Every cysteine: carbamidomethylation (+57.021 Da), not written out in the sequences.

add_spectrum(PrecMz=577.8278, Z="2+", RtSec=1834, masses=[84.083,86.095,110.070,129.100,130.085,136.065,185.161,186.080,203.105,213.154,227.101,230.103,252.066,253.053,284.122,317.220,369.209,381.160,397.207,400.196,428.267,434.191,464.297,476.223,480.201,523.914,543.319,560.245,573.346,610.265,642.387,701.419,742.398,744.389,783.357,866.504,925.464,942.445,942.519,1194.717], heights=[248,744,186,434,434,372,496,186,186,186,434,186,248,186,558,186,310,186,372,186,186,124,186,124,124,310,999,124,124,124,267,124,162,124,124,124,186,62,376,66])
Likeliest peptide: IVNGEVPEGLK
ID confidence: probable, 90%
Modifications: none | Chemical formula: C51H87N13O17 | Monoisotopic mass: 1153.6343 Da | Precursor error: +5.8 ppm | Share of listed intensity explained: 48% | Backbone bonds with an ion: 3 of 10 | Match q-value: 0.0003 | Precursor neutral mass: 1153.641 Da
Ions assigned: y3 +GLK (317.220); y5 +PE (543.319); y6 +V (642.387); y1-H2O (129.100); y1-NH3 (130.085); y9-NH3 (925.464); a2 (185.161); int. PEG (284.122); int. PEGL (397.207); immonium K-NH3 (84.083); immonium L/I (86.095)

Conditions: Peptides were generated by digestion with trypsin.